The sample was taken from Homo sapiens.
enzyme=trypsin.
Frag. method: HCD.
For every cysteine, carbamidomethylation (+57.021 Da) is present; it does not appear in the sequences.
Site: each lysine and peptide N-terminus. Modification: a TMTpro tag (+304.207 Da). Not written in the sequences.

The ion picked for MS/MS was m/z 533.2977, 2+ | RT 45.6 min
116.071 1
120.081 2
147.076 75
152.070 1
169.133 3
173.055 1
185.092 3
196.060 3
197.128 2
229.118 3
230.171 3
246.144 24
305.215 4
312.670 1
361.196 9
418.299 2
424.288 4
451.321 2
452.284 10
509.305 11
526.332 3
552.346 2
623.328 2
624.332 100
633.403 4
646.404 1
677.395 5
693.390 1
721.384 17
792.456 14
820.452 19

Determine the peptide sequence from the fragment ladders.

The precursor ion (m/z 533.2977, charge 2+) has a neutral mass of 1064.581 Da.

With a proton (1.007) as the starting point, the b ladder from the N-terminus reads:
b1 452.284: +451.277 = F with the terminal +304.21
b2 509.305: +57.021 = G
b3 624.332: +115.027 = D
b4 721.384: +97.052 = P
b5 820.452: +99.068 = V
Last b ion to whole peptide (MH+, less water): 227.13 = possibly A + R, or L/I + N, or Q + V (order not shown)

These singly charged ions give only part of the sequence: FGDPV[gap 227.13].

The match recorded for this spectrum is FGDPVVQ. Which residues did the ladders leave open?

The gap of 227.13 is VQ, calculated 227.127.
Whole peptide: calculated 1064.583 Da, measured 1064.581.

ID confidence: 99%
What each peak is: [(624.332, "b3"), (147.076, "y1"), (246.144, "y2"), (820.452, "b5"), (721.384, "b4"), (792.456, "a5"), (509.305, "b2"), (452.284, "b1"), (305.215, "whole tag"), (424.288, "a1"), (169.133, "internal PV-CO"), (229.118, "y2-NH3"), (197.128, "internal PV"), (120.081, "imm F"), (693.390, "a4"), (173.055, "internal GD")]